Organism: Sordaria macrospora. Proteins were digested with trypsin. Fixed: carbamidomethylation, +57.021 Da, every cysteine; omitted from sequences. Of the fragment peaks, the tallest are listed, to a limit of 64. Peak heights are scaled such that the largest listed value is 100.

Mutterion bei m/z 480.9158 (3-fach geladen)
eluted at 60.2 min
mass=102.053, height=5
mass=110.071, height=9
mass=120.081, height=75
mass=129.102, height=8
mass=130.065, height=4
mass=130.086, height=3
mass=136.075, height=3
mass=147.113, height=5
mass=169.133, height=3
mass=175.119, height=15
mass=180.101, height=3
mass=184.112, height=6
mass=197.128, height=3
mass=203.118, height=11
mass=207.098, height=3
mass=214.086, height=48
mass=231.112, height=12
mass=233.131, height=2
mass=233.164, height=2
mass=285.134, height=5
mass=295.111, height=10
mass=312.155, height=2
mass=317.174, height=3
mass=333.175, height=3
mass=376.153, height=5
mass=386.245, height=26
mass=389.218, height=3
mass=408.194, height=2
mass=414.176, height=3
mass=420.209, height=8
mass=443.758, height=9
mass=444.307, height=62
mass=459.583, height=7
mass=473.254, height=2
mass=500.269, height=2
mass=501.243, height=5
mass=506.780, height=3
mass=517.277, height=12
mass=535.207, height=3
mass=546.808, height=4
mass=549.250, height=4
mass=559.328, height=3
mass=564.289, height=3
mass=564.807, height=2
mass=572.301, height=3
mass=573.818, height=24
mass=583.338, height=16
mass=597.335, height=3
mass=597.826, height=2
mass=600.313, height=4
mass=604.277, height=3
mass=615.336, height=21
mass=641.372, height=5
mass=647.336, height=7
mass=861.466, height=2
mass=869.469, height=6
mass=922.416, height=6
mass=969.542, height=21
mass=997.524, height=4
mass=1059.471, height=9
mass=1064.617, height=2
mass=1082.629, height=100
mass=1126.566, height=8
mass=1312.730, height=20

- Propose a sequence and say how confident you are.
  FM(+15.99)LM(+15.99)DIVDLRR (confidence 0.99)

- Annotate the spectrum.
  immonium F 120.081
y1 175.119
b2-64 231.112
b2 295.111
internal LM(+15.99)D 376.153
y6^2 386.245
b3 408.194
y7^2 443.758
y3 444.307
p-64^3 459.583
y8^2 517.277
y4 559.328
y9-18^2 564.807
y9^2 573.818
y10-64^2 615.336
y5-17 641.372
y10^2 647.336
y8-64 969.542
y9-64 1082.629

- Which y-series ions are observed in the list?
  y1, y3, y4, y6, y7, y8, y9 and y10.

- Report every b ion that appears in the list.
  b2 and b3.

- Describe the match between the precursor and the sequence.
  The m/z should be 480.9161 in theory, so the error is -0.6 ppm.

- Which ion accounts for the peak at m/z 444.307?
  At m/z 444.307 the ion is y3, which denotes the last 3 residues (LRR), charge 1+.